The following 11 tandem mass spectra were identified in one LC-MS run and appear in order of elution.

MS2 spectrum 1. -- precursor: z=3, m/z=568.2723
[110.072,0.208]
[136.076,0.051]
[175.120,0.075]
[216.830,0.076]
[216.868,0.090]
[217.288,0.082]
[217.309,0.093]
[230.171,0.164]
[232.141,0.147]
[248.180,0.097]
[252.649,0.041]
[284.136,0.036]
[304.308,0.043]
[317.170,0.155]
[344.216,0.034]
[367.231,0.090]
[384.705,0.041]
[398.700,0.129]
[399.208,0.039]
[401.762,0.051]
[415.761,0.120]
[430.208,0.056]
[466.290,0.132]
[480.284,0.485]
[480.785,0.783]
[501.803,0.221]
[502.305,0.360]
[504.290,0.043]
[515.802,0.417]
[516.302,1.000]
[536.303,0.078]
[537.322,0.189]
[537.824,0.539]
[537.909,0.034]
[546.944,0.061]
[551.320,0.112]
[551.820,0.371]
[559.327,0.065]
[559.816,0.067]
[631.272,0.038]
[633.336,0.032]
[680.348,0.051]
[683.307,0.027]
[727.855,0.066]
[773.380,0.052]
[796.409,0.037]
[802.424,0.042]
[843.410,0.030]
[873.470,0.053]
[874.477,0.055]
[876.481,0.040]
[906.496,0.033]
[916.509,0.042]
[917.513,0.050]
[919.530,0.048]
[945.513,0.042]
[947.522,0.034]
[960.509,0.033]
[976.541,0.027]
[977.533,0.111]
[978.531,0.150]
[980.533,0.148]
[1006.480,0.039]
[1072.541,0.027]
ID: [+229.1629]-HHEYYLHM[+15.9949]DGR (confidence 90%)
Modifications: a TMT 6/10/11-plex tag on the N-terminus and oxidation on M8
Explained intensity: 17%
Observed mass: 1701.795 Da
Order not shown by the fragments: Y5-L6, H7-D9
What each peak is: [(175.120, "y1"), (232.141, "y2"), (631.272, "y5"), (367.231, "b1"), (504.290, "b2"), (252.649, "b2^2+"), (633.336, "b3"), (317.170, "b3^2+"), (796.409, "b4"), (398.700, "b4^2+"), (1072.541, "b6"), (430.208, "y4-64"), (680.348, "y6-64"), (843.410, "y7-64"), (1006.480, "y8-64"), (110.072, "H immonium"), (136.076, "Y immonium"), (230.171, "intact tag")]

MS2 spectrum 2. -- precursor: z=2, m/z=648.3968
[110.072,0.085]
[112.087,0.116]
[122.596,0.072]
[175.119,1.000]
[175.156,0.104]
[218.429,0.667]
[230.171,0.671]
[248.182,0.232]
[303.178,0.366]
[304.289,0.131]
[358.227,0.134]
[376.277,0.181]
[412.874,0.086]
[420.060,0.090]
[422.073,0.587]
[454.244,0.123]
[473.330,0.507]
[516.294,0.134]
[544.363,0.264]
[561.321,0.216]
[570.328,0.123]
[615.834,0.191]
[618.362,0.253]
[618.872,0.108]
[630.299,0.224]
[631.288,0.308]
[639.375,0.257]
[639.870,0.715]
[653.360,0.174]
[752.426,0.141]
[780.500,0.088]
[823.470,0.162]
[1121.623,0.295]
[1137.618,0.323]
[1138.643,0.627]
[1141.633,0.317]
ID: [+229.1629]-QASHVAPK[+229.1629] (confidence 99%)
Modifications: a TMT 6/10/11-plex tag on the N-terminus and a TMT 6/10/11-plex tag on K8
Explained intensity: 32%
Observed mass: 1294.779 Da
Order not shown by the fragments: A2-S3
What each peak is: [(376.277, "y1"), (473.330, "y2"), (544.363, "y3"), (780.500, "y5"), (358.227, "b1"), (516.294, "b3"), (653.360, "b4"), (752.426, "b5"), (823.470, "b6"), (639.870, "precursor-17^2+"), (110.072, "H immonium"), (230.171, "intact tag")]

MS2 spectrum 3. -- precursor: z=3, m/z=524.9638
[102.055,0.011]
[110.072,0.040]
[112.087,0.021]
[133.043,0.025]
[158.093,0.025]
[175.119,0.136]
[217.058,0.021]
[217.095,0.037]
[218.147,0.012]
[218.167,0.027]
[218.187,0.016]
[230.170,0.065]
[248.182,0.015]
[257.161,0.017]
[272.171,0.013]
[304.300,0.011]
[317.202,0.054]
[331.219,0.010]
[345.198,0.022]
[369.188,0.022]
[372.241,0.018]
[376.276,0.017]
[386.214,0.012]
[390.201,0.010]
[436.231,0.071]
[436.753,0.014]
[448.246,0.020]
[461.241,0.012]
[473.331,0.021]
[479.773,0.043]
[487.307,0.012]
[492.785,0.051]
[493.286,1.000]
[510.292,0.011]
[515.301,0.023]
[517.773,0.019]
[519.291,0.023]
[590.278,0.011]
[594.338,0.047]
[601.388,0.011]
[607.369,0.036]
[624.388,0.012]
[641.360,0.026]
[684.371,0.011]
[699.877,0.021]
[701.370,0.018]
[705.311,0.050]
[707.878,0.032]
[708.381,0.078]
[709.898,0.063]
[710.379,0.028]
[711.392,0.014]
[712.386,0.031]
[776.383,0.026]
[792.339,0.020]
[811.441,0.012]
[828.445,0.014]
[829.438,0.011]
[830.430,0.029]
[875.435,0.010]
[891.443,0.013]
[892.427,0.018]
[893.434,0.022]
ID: [+229.1629]-TGPSEEK[+229.1629]PNR (confidence 90%)
Modifications: a TMT 6/10/11-plex tag on the N-terminus and a TMT 6/10/11-plex tag on K7
Explained intensity: 16%
Observed mass: 1571.870 Da
Order not shown by the fragments: G2-E5, P8-N9
What each peak is: [(175.119, "y1"), (386.214, "y3"), (372.241, "y4^2+"), (331.219, "b1"), (701.370, "b5"), (594.338, "b7^2+"), (699.877, "b9^2+"), (158.093, "y1-17"), (369.188, "y3-17"), (519.291, "precursor-17^3+"), (102.055, "E immonium"), (112.087, "R-17 immonium"), (230.170, "intact tag")]

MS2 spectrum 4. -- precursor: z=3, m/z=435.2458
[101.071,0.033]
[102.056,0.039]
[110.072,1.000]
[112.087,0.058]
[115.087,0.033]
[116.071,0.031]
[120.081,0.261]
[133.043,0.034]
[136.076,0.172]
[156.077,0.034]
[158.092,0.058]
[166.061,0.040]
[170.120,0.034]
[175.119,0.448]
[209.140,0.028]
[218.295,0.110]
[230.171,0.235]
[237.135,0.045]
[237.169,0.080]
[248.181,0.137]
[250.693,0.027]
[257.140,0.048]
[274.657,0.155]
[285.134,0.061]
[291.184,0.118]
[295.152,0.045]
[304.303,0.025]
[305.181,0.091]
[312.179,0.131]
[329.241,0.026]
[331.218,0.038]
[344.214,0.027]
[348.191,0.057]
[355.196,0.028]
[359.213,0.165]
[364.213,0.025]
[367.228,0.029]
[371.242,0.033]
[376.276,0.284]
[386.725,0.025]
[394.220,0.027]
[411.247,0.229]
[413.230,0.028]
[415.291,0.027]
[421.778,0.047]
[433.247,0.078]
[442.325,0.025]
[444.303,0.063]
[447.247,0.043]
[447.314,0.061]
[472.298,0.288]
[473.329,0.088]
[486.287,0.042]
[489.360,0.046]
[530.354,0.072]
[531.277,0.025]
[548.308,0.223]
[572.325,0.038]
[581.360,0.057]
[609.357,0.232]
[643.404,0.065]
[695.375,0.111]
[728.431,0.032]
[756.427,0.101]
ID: [+229.1629]-EIHFHVHR (confidence 99%)
Modifications: a TMT 6/10/11-plex tag on the N-terminus
Explained intensity: 69%
Observed mass: 1302.716 Da
Order not shown by the fragments: none
What each peak is: [(175.119, "y1"), (312.179, "y2"), (411.247, "y3"), (548.308, "y4"), (274.657, "y4^2+"), (695.375, "y5"), (348.191, "y5^2+"), (359.213, "b1"), (472.298, "b2"), (609.357, "b3"), (305.181, "b3^2+"), (756.427, "b4"), (447.247, "b5^2+"), (158.092, "y1-17"), (295.152, "y2-17"), (394.220, "y3-17"), (531.277, "y4-17"), (331.218, "a1"), (444.303, "a2"), (581.360, "a3"), (728.431, "a4"), (209.140, "int. HV-28"), (237.135, "int. HV"), (257.140, "int. HF-28"), (285.134, "int. HF"), (102.056, "E immonium"), (110.072, "H immonium"), (112.087, "R-17 immonium"), (120.081, "F immonium"), (230.171, "intact tag")]

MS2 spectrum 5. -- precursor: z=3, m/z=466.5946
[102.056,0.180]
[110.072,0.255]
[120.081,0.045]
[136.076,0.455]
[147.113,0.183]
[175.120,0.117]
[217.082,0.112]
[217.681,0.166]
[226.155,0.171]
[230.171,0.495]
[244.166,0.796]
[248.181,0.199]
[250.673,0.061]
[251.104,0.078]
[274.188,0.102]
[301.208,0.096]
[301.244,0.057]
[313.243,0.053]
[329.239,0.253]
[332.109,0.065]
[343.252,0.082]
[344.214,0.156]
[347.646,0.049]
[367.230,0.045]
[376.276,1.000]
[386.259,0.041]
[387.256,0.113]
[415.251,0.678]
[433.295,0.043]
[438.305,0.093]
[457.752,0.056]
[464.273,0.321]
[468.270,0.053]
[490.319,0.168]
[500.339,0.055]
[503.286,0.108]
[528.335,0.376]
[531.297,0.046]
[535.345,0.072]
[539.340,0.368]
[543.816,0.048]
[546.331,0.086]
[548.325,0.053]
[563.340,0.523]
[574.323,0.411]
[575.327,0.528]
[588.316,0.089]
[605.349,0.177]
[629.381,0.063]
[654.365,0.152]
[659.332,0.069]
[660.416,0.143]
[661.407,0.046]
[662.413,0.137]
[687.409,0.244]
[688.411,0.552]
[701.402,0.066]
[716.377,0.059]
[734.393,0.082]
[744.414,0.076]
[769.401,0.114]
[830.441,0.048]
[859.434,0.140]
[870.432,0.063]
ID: [+229.1629]-NAITDDYK[+229.1629] (confidence 99%)
Modifications: a TMT 6/10/11-plex tag on the N-terminus and a TMT 6/10/11-plex tag on K8
Explained intensity: 37%
Observed mass: 1396.762 Da
Order not shown by the fragments: none
What each peak is: [(376.276, "y1"), (539.340, "y2"), (654.365, "y3"), (769.401, "y4"), (870.432, "y5"), (344.214, "b1"), (415.251, "b2"), (528.335, "b3"), (629.381, "b4"), (744.414, "b5"), (859.434, "b6"), (387.256, "a2"), (500.339, "a3"), (332.109, "int. TDD"), (136.076, "Y immonium"), (230.171, "intact tag")]

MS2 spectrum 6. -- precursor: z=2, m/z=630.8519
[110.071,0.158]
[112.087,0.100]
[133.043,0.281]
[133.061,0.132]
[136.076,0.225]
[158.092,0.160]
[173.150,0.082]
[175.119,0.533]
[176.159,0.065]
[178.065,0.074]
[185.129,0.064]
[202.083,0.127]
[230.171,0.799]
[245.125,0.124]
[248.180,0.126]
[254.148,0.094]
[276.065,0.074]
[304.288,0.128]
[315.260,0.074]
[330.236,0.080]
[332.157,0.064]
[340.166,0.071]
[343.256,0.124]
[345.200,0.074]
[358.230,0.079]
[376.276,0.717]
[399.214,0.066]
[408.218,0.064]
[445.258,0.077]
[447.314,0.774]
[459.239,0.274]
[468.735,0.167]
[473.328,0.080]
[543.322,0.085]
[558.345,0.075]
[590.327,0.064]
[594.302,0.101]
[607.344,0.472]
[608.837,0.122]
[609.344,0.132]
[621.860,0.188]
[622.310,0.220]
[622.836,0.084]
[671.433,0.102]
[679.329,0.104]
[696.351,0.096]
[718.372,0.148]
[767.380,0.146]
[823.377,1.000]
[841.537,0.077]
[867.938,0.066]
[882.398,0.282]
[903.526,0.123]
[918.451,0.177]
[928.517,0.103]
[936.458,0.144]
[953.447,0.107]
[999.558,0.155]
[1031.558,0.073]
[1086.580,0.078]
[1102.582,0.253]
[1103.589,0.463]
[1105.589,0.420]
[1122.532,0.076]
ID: [+229.1629]-LC[+57.0215]NTPLASR (confidence 90%)
Modifications: a TMT 6/10/11-plex tag on the N-terminus and carbamidomethylation on C2
Explained intensity: 25%
Observed mass: 1259.689 Da
Order not shown by the fragments: C2-T4, P5-L6
What each peak is: [(175.119, "y1"), (543.322, "y5"), (918.451, "y8"), (343.256, "b1"), (718.372, "b4"), (928.517, "b6"), (999.558, "b7"), (1086.580, "b8"), (158.092, "y1-17"), (245.125, "y2-17"), (315.260, "a1"), (112.087, "R-17 immonium"), (133.043, "C(cam) immonium"), (230.171, "intact tag")]

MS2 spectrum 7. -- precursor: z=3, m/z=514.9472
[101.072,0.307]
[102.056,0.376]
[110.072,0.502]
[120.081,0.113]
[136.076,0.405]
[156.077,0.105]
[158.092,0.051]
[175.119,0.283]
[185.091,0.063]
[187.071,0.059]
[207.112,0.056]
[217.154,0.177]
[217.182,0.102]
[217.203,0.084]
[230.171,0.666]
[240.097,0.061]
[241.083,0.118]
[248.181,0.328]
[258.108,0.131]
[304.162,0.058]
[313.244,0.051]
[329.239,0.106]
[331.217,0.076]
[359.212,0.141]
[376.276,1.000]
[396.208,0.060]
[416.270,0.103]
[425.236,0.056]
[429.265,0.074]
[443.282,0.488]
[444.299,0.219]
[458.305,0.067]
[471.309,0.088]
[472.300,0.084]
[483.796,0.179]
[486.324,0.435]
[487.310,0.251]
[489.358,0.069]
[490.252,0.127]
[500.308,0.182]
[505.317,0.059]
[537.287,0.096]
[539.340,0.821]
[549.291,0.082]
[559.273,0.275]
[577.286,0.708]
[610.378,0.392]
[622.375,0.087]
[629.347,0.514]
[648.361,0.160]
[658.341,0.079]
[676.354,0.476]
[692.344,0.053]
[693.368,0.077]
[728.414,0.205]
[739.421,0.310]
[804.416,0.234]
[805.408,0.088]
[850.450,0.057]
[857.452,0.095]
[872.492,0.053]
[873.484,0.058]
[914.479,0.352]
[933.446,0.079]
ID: [+229.1629]-EMSVQEAYK[+229.1629] (confidence 99%)
Modifications: a TMT 6/10/11-plex tag on the N-terminus and a TMT 6/10/11-plex tag on K9
Explained intensity: 51%
Observed mass: 1541.820 Da
Order not shown by the fragments: none
What each peak is: [(376.276, "y1"), (539.340, "y2"), (610.378, "y3"), (739.421, "y4"), (359.212, "b1"), (490.252, "b2"), (577.286, "b3"), (676.354, "b4"), (804.416, "b5"), (933.446, "b6"), (850.450, "y5-17"), (425.236, "y5-18^2+"), (559.273, "b3-18"), (658.341, "b4-18"), (331.217, "a1"), (549.291, "a3"), (648.361, "a4"), (101.072, "Q immonium"), (102.056, "E immonium"), (136.076, "Y immonium"), (230.171, "intact tag")]

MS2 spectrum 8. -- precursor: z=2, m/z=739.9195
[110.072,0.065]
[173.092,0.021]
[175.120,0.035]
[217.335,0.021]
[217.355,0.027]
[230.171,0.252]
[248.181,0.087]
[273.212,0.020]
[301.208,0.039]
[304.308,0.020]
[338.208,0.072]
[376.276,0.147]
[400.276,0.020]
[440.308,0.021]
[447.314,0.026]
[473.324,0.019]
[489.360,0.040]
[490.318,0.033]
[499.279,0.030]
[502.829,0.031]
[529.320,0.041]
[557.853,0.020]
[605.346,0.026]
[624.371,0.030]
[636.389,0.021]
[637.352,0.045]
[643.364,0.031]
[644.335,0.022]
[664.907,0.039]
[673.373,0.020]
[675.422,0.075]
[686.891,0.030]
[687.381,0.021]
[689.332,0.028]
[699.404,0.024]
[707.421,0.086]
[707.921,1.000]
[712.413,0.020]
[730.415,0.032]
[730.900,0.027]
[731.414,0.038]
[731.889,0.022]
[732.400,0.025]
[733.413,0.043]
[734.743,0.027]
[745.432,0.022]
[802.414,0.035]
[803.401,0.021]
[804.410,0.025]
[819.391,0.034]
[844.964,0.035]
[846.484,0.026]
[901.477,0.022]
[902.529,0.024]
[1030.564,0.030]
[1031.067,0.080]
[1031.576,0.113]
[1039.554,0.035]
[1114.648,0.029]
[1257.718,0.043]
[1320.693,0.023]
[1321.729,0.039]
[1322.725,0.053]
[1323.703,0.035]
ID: [+229.1629]-AM[+15.9949]ENIGELK[+229.1629] (confidence 90%)
Modifications: a TMT 6/10/11-plex tag on the N-terminus, oxidation on M2 and a TMT 6/10/11-plex tag on K9
Explained intensity: 47%
Observed mass: 1477.824 Da
Order not shown by the fragments: M2-I5, G6-E7
What each peak is: [(376.276, "y1"), (489.360, "y2"), (675.422, "y4"), (301.208, "b1"), (804.410, "b5"), (1039.554, "b8-64"), (273.212, "a1"), (707.921, "precursor-64^2+"), (731.414, "precursor-17^2+"), (230.171, "intact tag")]

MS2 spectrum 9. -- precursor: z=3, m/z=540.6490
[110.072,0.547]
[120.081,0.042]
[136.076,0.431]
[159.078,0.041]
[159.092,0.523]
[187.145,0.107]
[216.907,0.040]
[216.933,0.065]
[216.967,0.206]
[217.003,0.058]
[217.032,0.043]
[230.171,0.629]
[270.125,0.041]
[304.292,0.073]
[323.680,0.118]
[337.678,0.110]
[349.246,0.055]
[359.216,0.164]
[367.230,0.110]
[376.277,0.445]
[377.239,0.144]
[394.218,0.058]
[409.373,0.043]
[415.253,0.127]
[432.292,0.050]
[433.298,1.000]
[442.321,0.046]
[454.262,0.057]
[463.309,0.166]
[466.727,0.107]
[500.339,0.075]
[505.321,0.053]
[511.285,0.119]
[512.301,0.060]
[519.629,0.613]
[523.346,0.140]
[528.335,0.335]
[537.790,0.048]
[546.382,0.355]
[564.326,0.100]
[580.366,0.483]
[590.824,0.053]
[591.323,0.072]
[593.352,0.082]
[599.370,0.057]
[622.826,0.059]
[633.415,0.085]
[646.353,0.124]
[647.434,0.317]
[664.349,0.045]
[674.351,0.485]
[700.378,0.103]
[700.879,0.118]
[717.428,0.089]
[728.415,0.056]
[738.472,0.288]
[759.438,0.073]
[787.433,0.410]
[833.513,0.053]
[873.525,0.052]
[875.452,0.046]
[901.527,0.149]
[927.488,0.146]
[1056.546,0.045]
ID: [+229.1629]-HSGYLWTIGK[+229.1629] (confidence 99%)
Modifications: a TMT 6/10/11-plex tag on the N-terminus and a TMT 6/10/11-plex tag on K10
Explained intensity: 54%
Observed mass: 1618.925 Da
Order not shown by the fragments: none
What each peak is: [(376.277, "y1"), (433.298, "y2"), (546.382, "y3"), (647.434, "y4"), (833.513, "y5"), (367.230, "b1"), (454.262, "b2"), (511.285, "b3"), (674.351, "b4"), (337.678, "b4^2+"), (787.433, "b5"), (394.218, "b5^2+"), (537.790, "b7^2+"), (1056.546, "b7-18"), (646.353, "a4"), (759.438, "a5"), (110.072, "H immonium"), (136.076, "Y immonium"), (159.092, "W immonium"), (230.171, "intact tag")]

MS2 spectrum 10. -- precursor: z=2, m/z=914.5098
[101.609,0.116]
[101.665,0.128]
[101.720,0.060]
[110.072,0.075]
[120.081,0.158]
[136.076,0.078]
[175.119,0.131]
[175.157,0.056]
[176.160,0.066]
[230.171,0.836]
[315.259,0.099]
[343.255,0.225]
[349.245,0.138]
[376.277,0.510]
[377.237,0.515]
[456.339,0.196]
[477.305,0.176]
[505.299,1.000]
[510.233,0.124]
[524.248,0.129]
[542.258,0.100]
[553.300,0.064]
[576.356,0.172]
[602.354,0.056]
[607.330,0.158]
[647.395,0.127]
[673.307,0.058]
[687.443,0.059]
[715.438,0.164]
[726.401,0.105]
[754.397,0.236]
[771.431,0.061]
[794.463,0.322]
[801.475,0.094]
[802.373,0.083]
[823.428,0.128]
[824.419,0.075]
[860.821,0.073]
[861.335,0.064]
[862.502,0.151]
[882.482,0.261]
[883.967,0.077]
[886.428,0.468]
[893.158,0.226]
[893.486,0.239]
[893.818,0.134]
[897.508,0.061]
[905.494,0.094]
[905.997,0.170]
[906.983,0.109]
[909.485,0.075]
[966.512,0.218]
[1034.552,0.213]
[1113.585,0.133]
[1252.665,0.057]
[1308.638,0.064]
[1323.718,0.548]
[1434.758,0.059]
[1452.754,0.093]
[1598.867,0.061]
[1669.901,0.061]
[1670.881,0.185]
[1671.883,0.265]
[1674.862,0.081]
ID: [+229.1629]-FQPLFGDFAAEK[+229.1629] (confidence 99%)
Modifications: a TMT 6/10/11-plex tag on the N-terminus and a TMT 6/10/11-plex tag on K12
Explained intensity: 55%
Observed mass: 1827.005 Da
Order not shown by the fragments: none
What each peak is: [(376.277, "y1"), (576.356, "y3"), (647.395, "y4"), (794.463, "y5"), (909.485, "y6"), (966.512, "y7"), (1113.585, "y8"), (726.401, "y11^2+"), (377.237, "b1"), (505.299, "b2"), (602.354, "b3"), (715.438, "b4"), (862.502, "b5"), (1034.552, "b7"), (1252.665, "b9"), (1323.718, "b10"), (1452.754, "b11"), (1434.758, "y11-17"), (349.245, "a1"), (477.305, "a2"), (687.443, "a4"), (905.494, "precursor-18^2+"), (905.997, "precursor-17^2+"), (120.081, "F immonium"), (230.171, "intact tag")]

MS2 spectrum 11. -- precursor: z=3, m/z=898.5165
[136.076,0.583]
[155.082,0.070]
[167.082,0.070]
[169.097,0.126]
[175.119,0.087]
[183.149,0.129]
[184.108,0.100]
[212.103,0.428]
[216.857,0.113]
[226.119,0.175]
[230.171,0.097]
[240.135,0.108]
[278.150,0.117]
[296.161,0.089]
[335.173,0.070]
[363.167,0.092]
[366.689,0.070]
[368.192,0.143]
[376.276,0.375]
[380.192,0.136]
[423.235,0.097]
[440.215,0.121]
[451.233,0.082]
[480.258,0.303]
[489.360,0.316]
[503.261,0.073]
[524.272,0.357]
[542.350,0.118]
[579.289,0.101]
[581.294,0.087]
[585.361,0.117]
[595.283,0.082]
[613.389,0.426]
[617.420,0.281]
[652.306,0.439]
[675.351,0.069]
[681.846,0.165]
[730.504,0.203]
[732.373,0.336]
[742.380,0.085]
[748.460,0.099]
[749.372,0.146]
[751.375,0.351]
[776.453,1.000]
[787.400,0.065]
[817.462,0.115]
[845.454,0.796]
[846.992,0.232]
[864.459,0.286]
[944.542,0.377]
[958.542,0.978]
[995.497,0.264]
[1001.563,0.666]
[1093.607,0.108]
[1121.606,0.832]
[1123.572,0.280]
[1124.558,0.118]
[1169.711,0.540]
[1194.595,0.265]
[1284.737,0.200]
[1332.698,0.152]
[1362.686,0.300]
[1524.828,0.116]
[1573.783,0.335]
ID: [+229.1629]-LAQAYPAGPPTLDPINDLQLK[+229.1629] (confidence 99%)
Modifications: a TMT 6/10/11-plex tag on the N-terminus and a TMT 6/10/11-plex tag on K21
Explained intensity: 43%
Observed mass: 2692.528 Da
Order not shown by the fragments: L1-Q3, P6-A7, P9-L12, P14-D17
What each peak is: [(376.276, "y1"), (489.360, "y2"), (617.420, "y3"), (730.504, "y4"), (1169.711, "y8"), (585.361, "y8^2+"), (1284.737, "y9"), (846.992, "y13^2+"), (542.350, "b3"), (613.389, "b4"), (776.453, "b5"), (944.542, "b7"), (1001.563, "b8"), (1524.828, "b13"), (748.460, "a5"), (226.119, "int. PAG"), (278.150, "int. PPT-18"), (296.161, "int. PPT"), (363.167, "int. QAY"), (440.215, "int. DPIN"), (524.272, "int. PPTLD"), (136.076, "Y immonium"), (230.171, "intact tag")]

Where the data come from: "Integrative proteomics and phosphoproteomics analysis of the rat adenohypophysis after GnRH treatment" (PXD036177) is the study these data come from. The sample comes from Rattus norvegicus. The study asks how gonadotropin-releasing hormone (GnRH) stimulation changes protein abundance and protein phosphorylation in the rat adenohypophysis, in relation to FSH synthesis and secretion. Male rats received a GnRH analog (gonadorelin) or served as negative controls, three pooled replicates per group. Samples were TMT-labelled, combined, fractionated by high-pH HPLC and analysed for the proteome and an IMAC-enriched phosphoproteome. Conditions of this sample: material: adenohypophysis; multiplexed conditions: negative control and GnRH (gonadorelin) treated. Proteolytic enzyme: trypsin. MS instrument: Q Exactive HF | fragmentation: HCD.